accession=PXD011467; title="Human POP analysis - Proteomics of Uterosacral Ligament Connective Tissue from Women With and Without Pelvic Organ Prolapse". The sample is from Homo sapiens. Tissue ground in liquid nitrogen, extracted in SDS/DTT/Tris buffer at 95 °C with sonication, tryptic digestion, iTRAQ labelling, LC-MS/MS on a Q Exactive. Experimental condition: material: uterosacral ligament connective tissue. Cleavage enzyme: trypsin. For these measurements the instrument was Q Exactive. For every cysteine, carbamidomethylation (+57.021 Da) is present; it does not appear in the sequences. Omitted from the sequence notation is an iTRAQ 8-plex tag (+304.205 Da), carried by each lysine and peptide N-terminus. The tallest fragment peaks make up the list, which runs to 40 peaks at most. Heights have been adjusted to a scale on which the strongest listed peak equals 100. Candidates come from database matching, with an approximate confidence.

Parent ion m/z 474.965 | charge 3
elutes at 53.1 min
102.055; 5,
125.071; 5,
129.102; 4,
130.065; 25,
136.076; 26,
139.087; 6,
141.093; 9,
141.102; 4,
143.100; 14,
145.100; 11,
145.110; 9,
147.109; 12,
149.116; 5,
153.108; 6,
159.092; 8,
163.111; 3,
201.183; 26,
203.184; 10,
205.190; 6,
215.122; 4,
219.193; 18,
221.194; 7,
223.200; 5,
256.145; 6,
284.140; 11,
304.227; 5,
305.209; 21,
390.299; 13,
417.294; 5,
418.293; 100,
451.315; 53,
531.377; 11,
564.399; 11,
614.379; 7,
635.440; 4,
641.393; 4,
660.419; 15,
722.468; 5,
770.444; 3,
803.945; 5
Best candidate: IPWSALK
Chance of being right: 0.99
Modifications: only the fixed ones
Formula: C54[13C]14H111N15[15N]2O15
Calculated mass: 1421.8856 Da
Intensity explained: 43%
Cleavages seen: 5 of 6
Protein match: Cytoplasmic dynein 1 heavy chain 1 (DYNC1H1, Q14204)
Protein's organism: Homo sapiens
Neutral mass: 1421.873 Da
Labelled peaks: {"159.092": "imm(W)", "305.209": "whole tag", "390.299": "a_1", "418.293": "b_1", "451.315": "y_1", "564.399": "y_2", "635.440": "y_3", "722.468": "y_4", "770.444": "b_4-H2O"}